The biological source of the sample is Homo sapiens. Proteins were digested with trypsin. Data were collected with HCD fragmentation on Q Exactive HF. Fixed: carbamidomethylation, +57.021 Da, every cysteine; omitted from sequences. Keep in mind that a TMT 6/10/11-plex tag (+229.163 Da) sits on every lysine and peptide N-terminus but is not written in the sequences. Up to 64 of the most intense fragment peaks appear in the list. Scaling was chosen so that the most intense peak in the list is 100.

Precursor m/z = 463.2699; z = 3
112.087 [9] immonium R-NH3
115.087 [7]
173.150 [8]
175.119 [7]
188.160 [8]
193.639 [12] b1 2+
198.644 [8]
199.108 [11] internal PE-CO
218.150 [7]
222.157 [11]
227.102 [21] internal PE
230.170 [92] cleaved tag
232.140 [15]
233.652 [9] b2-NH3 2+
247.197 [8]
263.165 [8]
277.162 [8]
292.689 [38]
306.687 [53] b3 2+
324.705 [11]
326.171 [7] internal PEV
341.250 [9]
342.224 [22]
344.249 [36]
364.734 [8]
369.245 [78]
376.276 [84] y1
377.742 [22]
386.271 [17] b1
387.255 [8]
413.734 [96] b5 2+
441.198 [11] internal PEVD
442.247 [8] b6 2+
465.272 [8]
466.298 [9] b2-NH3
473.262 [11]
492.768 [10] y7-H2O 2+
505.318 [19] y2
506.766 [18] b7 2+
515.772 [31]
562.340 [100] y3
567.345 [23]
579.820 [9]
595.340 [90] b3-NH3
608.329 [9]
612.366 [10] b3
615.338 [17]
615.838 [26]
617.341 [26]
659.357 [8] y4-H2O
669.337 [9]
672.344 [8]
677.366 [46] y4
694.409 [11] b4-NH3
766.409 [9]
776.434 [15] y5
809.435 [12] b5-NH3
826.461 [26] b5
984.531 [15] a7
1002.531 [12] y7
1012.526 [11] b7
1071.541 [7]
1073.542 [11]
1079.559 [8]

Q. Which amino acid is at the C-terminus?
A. That is lysine (K).

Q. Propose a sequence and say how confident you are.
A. RPEVDGEK, probability 0.99

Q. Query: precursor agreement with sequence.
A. The calculated value is m/z 463.2697, and the resulting error is +0.4 ppm.